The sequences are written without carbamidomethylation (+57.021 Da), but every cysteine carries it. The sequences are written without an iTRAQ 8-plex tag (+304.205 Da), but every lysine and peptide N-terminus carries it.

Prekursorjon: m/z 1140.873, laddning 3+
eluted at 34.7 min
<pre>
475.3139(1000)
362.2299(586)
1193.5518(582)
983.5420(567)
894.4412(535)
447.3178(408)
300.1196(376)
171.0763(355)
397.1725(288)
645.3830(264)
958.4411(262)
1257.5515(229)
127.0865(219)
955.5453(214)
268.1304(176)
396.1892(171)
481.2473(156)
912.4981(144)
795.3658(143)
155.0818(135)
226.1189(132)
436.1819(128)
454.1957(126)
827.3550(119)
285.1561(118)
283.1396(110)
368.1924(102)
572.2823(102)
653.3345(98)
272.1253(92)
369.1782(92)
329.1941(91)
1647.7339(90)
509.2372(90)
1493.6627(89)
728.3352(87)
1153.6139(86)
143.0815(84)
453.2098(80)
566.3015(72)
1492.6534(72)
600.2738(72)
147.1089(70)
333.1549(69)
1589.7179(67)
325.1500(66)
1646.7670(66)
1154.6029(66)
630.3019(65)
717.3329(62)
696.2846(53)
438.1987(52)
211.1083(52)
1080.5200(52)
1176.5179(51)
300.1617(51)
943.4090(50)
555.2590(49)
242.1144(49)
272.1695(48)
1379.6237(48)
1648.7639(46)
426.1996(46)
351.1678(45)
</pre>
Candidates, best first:
* GLP[+15.9949]GPP[+15.9949]GAP[+15.9949]GPQGFQGPP[+15.9949]GEP[+15.9949]GEP[+15.9949]GASGPM[+15.9949]GPR | long shot, 35%
Measured neutral mass: 3419.597 Da
Identified fragments: 242.1144 = int. P[+15.9949]GA, 268.1304 = int. P[+15.9949]GP, 272.1695 = y2, 283.1396 = int. GPQ, 300.1196 = int. P[+15.9949]GE, 325.1500 = int. GPP[+15.9949]G, 329.1941 = y3, 333.1549 = int. QGF, 362.2299 = b1, 396.1892 = int. P[+15.9949]GPQ, 397.1725 = int. PP[+15.9949]GE, 438.1987 = int. P[+15.9949]GPP[+15.9949]G, 447.3178 = a2, 453.2098 = int. P[+15.9949]GPQG, 475.3139 = b2, 509.2372 = int. P[+15.9949]GPP[+15.9949]GA, 566.3015 = y6-CH4SO, 600.2738 = int. P[+15.9949]GPQGF, 630.3019 = y6, 645.3830 = b4, 653.3345 = y7-CH4SO, 717.3329 = y7, 827.3550 = y17^2+, 894.4412 = y10-CH4SO, 912.4981 = b7, 955.5453 = a8, 958.4411 = y10, 983.5420 = b8, 1153.6139 = b10, 1193.5518 = y13-CH4SO, 1257.5515 = y13, 1379.6237 = y29-H2O^2+, 1492.6534 = y16-CH4SO, 1493.6627 = y16-CH4SO isotope, 1589.7179 = y17-CH4SO

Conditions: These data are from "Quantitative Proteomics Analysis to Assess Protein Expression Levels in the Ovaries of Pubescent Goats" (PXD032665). Taxonomy: Capra hircus. Sample conditions: strain: Anhui white goat; material: ovary; itraq mix: prepubertal and pubertal ovaries. The sample was digested using trypsin. Recorded on Q Exactive HF.